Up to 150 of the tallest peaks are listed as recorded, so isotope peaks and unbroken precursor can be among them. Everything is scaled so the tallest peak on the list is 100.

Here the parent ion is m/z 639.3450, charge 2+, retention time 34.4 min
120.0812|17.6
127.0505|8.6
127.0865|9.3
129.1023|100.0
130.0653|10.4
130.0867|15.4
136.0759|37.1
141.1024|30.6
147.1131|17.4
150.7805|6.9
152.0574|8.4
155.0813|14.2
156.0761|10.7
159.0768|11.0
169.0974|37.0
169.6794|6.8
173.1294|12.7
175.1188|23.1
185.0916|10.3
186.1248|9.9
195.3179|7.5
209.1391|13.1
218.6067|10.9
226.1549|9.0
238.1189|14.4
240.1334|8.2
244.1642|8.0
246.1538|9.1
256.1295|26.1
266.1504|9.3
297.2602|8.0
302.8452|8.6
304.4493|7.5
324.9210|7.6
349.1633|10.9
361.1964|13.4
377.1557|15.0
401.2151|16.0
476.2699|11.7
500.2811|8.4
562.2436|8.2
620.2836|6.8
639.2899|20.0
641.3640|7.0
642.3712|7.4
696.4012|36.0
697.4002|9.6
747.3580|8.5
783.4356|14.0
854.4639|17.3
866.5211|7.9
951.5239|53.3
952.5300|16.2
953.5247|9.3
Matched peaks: 159.0768: b2 | 175.1188: y1 | 238.1189: b3-H2O | 240.1334: int APA | 256.1295: b3 | 266.1504: int PAP | 401.2151: y3 | 476.2699: y9^2+ | 500.2811: y4 | 696.4012: y6 | 697.4002: y6 13C | 783.4356: y7 | 854.4639: y8 | 951.5239: y9 | 952.5300: y9 13C
Ranking:
1. ASPAPASPVVPER 99%
Chemical formula: C56H92N16O18
Monoisotopic mass: 1276.6776 Da
Precursor mass error: -1.6 ppm
Bonds covered: 9 of 12
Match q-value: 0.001
Residues the ladder does not order: A1-S2, P8-V9, P11-E12

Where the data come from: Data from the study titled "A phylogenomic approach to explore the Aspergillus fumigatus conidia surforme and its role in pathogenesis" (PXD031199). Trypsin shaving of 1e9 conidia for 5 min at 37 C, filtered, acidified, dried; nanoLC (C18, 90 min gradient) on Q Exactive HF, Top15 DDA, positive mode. Sample conditions: material: conidial surface peptides (trypsin shaving); medium: potato dextrose agar. The peptides come from proteins digested with trypsin. Instrument of acquisition: Q Exactive HF.